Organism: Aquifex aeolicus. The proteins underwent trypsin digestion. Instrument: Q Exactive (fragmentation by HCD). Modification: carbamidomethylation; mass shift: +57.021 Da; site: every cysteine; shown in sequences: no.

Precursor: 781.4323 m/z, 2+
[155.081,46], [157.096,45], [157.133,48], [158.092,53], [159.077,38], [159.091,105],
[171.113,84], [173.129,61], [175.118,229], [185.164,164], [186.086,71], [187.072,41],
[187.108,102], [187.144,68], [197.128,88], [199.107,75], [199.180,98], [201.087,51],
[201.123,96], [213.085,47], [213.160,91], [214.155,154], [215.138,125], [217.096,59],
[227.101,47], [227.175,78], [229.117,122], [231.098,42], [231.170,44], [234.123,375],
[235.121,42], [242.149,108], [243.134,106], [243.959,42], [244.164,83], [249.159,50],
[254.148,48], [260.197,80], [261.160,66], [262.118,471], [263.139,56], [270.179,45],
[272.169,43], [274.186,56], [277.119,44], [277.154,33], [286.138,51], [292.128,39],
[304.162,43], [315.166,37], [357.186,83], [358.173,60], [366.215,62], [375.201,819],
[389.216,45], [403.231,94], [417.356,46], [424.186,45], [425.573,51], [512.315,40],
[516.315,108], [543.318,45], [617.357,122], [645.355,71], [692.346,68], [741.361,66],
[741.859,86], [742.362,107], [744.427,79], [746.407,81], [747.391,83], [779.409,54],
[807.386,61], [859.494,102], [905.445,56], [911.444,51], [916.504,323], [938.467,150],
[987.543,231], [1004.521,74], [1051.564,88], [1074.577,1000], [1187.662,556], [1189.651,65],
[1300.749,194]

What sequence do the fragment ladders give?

The precursor's neutral mass is 1560.850 Da, given m/z 781.4323 and charge 2+.

y series, read from the C-terminus, starting from water plus a proton (19.018):
y1 175.118: +156.100 = R
y2 304.162: +129.044 = E
y3 403.231: +99.069 = V
y4 516.315: +113.084 = L/I
y5 617.357: +101.042 = T
y6 746.407: +129.050 = E
y7 859.494: +113.087 = L/I
y8 916.504: +57.010 = G
y9 987.543: +71.039 = A
y10 1074.577: +87.034 = S
y11 1187.662: +113.085 = L/I
y12 1300.749: +113.087 = L/I
How far from the last y ion to MH+? 261.11 = perhaps F + N (order unknown)

For the b series, read from the N-terminus and start from a proton (1.007):
b2 262.118: +261.111 = perhaps F + N (order unknown)
b3 375.201: +113.083 = L/I

What the steps support is (261.111 Da)LLSAGLETLVER; they leave the rest open. L is written for L/I.

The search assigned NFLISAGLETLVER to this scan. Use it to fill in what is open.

NF weighs 261.111, for the gap of 261.111.
Peptide mass: 1560.851 Da (calculated).

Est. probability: 99%
Identified fragments:
  158.092 y1-NH3+
  159.077 internal SA
  171.113 internal GL
  173.129 internal IS-CO
  175.118 y1+
  185.164 internal LV-CO
  187.144 internal TL-CO
  197.128 internal TL-H2O
  199.180 internal LI-CO
  201.123 internal IS
  213.085 internal ET-H2O
  213.160 internal LV
  215.138 internal TL
  227.175 internal LI
  229.117 internal VE
  231.098 internal ET
  234.123 a2+
  242.149 internal AGL
  243.134 internal LE
  261.160 internal FL
  262.118 b2+
  304.162 y2+
  357.186 b3-H2O+
  358.173 b3-NH3+
  375.201 b3+
  403.231 y3+
  516.315 y4+
  617.357 y5+
  746.407 y6+
  859.494 y7+
  916.504 y8+
  987.543 y9+
  1074.577 y10+
  1187.662 y11+
  1300.749 y12+